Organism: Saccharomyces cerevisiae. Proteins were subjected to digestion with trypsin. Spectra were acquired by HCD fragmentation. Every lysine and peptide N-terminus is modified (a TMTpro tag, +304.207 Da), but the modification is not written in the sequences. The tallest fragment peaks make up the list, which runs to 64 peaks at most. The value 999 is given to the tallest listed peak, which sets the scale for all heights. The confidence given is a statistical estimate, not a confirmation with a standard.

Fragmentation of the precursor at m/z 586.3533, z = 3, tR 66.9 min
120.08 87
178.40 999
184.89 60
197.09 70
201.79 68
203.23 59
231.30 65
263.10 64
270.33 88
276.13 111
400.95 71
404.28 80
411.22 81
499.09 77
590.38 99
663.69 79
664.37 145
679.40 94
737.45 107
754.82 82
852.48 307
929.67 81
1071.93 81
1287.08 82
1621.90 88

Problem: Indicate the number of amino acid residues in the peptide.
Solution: 10 residues.

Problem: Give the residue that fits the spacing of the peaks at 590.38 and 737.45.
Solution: The peaks are 147.07 apart, matching phenylalanine (F) with residue mass 147.07.

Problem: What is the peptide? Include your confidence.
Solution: VSVFDLINNK (0.99)

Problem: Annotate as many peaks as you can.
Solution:
679.40: y3
404.28: b1
590.38: b3
737.45: b4
852.48: b5
120.08: F immonium

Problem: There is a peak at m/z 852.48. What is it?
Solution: m/z 852.48 = b5; the first 5 residues (VSVFD), charge 1+.

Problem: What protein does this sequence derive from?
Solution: Periodic tryptophan protein 2 (PWP2, P25635), residues 37 to 46.

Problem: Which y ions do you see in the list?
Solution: y3.

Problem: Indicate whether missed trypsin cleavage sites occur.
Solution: No.